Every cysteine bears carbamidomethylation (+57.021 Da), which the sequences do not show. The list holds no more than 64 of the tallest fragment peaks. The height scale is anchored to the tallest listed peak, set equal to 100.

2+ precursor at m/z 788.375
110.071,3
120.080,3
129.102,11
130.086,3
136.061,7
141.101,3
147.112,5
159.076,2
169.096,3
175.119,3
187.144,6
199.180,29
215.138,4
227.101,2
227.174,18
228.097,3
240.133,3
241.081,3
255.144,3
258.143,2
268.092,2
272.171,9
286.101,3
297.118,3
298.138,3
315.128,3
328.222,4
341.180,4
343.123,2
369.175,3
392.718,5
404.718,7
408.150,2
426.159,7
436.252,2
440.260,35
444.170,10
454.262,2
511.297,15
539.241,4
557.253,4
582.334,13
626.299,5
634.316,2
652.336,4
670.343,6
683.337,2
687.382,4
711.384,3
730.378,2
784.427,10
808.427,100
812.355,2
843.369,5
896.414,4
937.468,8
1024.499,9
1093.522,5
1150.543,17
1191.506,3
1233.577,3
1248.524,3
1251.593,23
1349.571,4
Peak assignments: 175.12 y1 +R | 272.17 y2 +P | 440.26 y4 +PA | 511.30 y5 +A | 582.33 y6 +A | 711.38 y7 +E | 808.43 y8 +P | 404.72 y8^2+ | 937.47 y9 +E | 1024.50 y10 +S | 1191.51 y11 +S[Phospho] | 1248.52 y12 +G | 1349.57 y13 +T | 227.17 b2 +IL | 328.22 b3 +T | 255.14 y2-17 | 1093.52 y11-98 | 1150.54 y12-98 | 1251.59 y13-98 | 626.30 y13-98^2+ | 454.26 b5-98 | 670.34 b7-98 | 199.18 a2 | 141.10 int AP-28 | 159.08 int TG | 169.10 int AP | 187.14 int LT-28 | 215.14 int LT | 227.10 int EP | 240.13 int AAP | 298.14 int PEA | 369.18 int PEAA
Peptide call: ILTGS[Phospho]SEPEAAPAPR, 0.98
Molecular formula: C64H107N18O26P
Calculated monoisotopic mass: 1574.7342 Da
Intensity explained: 73%
Cleavages seen: 12 of 14
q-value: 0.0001
Species: Rattus norvegicus

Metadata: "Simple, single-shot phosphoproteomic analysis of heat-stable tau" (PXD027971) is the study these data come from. Organisms in this study: Macaca mulatta and Rattus norvegicus. Proteins were subjected to digestion with trypsin. Instrument | Q Exactive.